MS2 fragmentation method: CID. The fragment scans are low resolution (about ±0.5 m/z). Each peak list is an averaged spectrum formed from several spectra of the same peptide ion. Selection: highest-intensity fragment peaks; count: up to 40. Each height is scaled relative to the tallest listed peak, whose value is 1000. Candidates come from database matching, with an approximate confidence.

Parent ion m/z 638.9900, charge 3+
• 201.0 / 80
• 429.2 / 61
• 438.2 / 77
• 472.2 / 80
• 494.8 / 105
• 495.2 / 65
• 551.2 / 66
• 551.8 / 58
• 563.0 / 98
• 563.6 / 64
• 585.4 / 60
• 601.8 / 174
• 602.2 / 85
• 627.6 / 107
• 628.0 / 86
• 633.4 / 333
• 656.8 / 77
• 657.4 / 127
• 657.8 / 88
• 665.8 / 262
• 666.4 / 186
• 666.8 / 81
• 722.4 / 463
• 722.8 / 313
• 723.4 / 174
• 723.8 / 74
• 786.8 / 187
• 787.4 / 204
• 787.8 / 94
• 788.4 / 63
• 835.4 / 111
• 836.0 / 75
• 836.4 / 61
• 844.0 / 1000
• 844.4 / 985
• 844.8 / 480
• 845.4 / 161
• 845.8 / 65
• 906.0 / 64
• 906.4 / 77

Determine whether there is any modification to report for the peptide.
The answer is no.

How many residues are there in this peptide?
A total of 16 residues.

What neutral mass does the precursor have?
1913.948 Da, i.e. (m/z − 1.00728) × 3.

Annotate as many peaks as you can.
494.8 [y8²⁺], 551.2 [y9²⁺ +L], 601.8 [y10²⁺ +T], 665.8 [y11²⁺ +Q], 722.4 [y12²⁺ +L], 787.4 [y13²⁺ +E], 844.0 [y14²⁺ +N], 563.0 [y14³⁺], 472.2 [b4], 656.8 [y11-H2O²⁺], 201.0 [a2], 835.4 [y14-NH3²⁺ or y14-H2O²⁺], 633.4 [precursor-H2O³⁺]

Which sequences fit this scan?
DLNELQTLIEAHFESR
Posterior probability: 0.99
Not ruled out: none in contention

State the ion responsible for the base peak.
m/z 844.0 represents y14²⁺, namely the last 14 residues (NELQTLIEAHFESR), charge 2+.